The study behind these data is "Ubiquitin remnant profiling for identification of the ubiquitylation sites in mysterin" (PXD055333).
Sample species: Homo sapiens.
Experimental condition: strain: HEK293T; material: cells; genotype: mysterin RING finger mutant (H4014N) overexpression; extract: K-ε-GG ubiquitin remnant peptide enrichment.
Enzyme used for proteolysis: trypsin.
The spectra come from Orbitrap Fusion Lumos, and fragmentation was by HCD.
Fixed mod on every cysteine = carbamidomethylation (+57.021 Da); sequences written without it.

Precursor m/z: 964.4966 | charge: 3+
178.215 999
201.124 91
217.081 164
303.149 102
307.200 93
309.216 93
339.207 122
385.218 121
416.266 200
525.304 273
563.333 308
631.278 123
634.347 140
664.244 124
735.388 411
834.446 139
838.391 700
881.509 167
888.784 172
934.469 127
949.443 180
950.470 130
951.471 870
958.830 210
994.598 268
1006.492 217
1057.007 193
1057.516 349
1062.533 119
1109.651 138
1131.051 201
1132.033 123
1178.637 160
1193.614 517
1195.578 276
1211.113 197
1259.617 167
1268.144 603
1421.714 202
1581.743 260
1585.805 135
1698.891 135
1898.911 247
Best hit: DLKPSNLLLNTTCDLK[+114.0429]ICDFGLAR, probability 50%; or DLKPSNLLINTTCDLK[+114.0429]ICDFGLAR, probability 50%
Precursor neutral mass: 2890.468 Da
Interpreted peaks (first sequence):
mz,ion
416.266,y4
563.333,y5
838.391,y7
951.471,y8
1193.614,y9
1421.714,y11
1581.743,y12
949.443,y15++
1062.533,y17++
1268.144,y21++
881.509,b8
994.598,b9
1585.805,b14
1698.891,b15
1211.113,y20-NH3++
1259.617,y21-NH3++
339.207,b3-H2O
201.124,a2
958.830,precursor-NH3+++
525.304,int PSNLL